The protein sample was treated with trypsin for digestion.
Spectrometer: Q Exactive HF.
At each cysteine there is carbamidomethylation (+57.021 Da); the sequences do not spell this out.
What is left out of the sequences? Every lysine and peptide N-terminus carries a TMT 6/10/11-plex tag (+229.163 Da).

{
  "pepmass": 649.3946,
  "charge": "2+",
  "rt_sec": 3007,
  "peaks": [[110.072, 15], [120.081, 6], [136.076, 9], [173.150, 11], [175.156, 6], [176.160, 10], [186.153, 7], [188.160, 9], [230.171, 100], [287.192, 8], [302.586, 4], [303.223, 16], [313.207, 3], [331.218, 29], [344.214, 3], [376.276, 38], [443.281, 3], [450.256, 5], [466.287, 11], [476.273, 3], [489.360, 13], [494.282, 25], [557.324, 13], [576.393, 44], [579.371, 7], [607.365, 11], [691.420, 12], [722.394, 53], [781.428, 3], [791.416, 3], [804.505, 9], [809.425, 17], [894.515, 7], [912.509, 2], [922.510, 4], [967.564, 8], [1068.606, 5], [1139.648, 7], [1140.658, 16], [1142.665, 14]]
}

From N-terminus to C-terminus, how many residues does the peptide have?
7 residues in total.

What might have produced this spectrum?
- TYLDSLK	high, 99%

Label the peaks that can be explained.
Y immonium (136.08) | whole tag (230.17) | a1 (303.22) | b1 (331.22) | y1 (376.28) | a2 (466.29) | b2-H2O (476.27) | y2 (489.36) | b2 (494.28) | y3 (576.39) | a3 (579.37) | b3 (607.37) | y4 (691.42) | b4 (722.39) | a5 (781.43) | b5-H2O (791.42) | y5 (804.51) | b5 (809.43) | a6 (894.52) | b6 (922.51) | y6 (967.56)